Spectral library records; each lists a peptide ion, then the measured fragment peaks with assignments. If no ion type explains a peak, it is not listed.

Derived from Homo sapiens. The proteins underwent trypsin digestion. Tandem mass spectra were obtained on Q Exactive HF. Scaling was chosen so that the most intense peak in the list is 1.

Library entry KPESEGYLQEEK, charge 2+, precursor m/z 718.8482
* mass_to_charge 1308.58 | rel 1.000 | annotation y11
* mass_to_charge 147.11 | rel 0.843 | annotation y1
* mass_to_charge 1082.49 | rel 0.578 | annotation y9
* mass_to_charge 226.15 | rel 0.561 | annotation b2
* mass_to_charge 258.14 | rel 0.548 | annotation y2-H2O
* mass_to_charge 866.42 | rel 0.429 | annotation y7
* mass_to_charge 337.19 | rel 0.425 | annotation b3-H2O
* mass_to_charge 276.16 | rel 0.362 | annotation y2
* mass_to_charge 199.11 | rel 0.338 | annotation internal PE-CO
* mass_to_charge 646.33 | rel 0.323 | annotation y5
* mass_to_charge 1211.54 | rel 0.309 | annotation y10
* mass_to_charge 1032.49 | rel 0.201 | annotation b9
* mass_to_charge 387.19 | rel 0.176 | annotation y3-H2O
* mass_to_charge 227.10 | rel 0.170 | annotation internal PE
* mass_to_charge 904.43 | rel 0.150 | annotation b8
* mass_to_charge 791.35 | rel 0.142 | annotation b7
* mass_to_charge 533.25 | rel 0.142 | annotation y4
* mass_to_charge 1161.53 | rel 0.141 | annotation b10
* mass_to_charge 405.20 | rel 0.140 | annotation y3
* mass_to_charge 995.46 | rel 0.139 | annotation y8
* mass_to_charge 209.13 | rel 0.131 | annotation b2-NH3
* mass_to_charge 1193.53 | rel 0.125 | annotation y10-H2O
* mass_to_charge 792.37 | rel 0.107 | annotation y6-NH3
* mass_to_charge 709.84 | rel 0.104 | annotation p-H2O^2
* mass_to_charge 314.13 | rel 0.085 | annotation internal PES
Chance of being right: 0.99